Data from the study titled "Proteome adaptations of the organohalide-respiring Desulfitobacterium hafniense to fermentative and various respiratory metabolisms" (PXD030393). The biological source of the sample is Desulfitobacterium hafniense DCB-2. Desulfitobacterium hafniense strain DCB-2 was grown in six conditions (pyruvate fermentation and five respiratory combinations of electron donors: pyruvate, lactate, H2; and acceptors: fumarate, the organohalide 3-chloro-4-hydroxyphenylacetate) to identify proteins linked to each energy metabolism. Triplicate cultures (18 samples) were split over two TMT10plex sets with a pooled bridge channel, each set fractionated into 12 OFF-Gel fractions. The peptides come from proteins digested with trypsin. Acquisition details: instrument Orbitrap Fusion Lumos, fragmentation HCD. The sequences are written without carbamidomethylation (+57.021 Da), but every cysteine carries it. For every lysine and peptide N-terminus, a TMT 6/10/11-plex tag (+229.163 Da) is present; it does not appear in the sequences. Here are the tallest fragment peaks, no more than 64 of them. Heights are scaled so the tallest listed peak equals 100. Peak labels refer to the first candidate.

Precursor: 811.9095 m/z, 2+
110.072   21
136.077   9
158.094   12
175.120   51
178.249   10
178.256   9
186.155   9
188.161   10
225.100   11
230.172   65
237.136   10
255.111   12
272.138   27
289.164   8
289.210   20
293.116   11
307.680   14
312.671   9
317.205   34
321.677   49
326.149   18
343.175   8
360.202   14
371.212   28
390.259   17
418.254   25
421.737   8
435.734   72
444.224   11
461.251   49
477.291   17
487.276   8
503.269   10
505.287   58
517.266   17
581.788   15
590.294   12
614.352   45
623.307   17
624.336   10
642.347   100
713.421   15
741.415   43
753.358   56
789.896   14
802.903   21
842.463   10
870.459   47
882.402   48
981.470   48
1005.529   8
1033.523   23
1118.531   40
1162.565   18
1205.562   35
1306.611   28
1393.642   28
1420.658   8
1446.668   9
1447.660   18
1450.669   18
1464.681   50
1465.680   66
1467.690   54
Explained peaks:
- y1, 175.120
- y2, 289.164
- y3, 360.202
- y4, 461.251
- y5, 590.294
- y6, 753.358
- y7, 882.402
- y8, 981.470
- y9, 1118.531
- y10, 1205.562
- y11, 1306.611
- b1, 317.205
- b2, 418.254
- b3, 505.287
- b4, 642.347
- b5, 741.415
- b6, 870.459
- b6++, 435.734
- b7, 1033.523
- b7++, 517.266
- b8, 1162.565
- b8++, 581.788
- y1-NH3, 158.094
- y2-NH3, 272.138
- y3-NH3, 343.175
- y4-NH3, 444.224
- b3-H2O, 487.276
- b4-H2O, 624.336
- b9-H2O++, 623.307
- a1, 289.210
- a2, 390.259
- a3, 477.291
- a4, 614.352
- a5, 713.421
- a6, 842.463
- a7, 1005.529
- prec-H2O++, 802.903
- int. SH, 225.100
- int. HV, 237.136
- int. EY, 293.116
- int. TSH, 326.149
- H immonium, 110.072
- Y immonium, 136.077
- cleaved tag, 230.172
Proposed peptide: STSHVEYETANR (99%)
Precursor error: +9.0 ppm; From protein: Elongation factor Tu (tuf, B8G1W4); Organism: Desulfitobacterium hafniense; Observed mass: 1621.804 Da; Termini: one end was not made by the enzyme